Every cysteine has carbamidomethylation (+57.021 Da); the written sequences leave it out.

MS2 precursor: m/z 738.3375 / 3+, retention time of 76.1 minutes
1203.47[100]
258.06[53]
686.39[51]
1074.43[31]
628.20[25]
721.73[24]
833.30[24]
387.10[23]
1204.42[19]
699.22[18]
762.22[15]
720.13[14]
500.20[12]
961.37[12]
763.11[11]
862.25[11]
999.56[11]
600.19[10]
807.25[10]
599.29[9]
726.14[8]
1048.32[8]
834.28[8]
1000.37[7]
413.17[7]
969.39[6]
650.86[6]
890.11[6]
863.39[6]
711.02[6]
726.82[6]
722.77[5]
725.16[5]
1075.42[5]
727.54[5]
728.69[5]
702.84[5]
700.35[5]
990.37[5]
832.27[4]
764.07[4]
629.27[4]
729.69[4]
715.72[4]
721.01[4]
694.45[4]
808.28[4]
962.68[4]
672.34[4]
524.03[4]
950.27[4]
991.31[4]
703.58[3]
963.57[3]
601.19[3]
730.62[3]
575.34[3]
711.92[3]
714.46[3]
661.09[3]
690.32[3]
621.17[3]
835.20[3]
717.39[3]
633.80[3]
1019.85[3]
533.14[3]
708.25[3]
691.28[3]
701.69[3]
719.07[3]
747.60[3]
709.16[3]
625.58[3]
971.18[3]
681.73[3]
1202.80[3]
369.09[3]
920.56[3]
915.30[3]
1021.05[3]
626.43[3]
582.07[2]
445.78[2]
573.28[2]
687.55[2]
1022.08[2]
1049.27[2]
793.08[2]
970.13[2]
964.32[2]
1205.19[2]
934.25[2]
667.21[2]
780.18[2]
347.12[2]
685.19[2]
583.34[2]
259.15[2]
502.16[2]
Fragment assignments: 347.12: y3, 533.14: y4, 807.25: y13^2+, 999.56: y17^2+, 600.19: b6, 258.06: y2-H2O, 833.30: b8-NH3, 726.14: y12^2+ or b13^2+, 601.19: b6 13C
First choice: SQPMGVYSTLWEADDWATR
Conf.: high, 90%
Molecular formula: C98H141N25O32S | Calculated monoisotopic mass: 2211.9895 Da | Explained intensity: 16% | Bonds covered: 4 of 18 | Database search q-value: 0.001

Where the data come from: The sample was digested using trypsin. Fragment ions were generated by CID. Fragment m/z values are accurate only to about 0.5.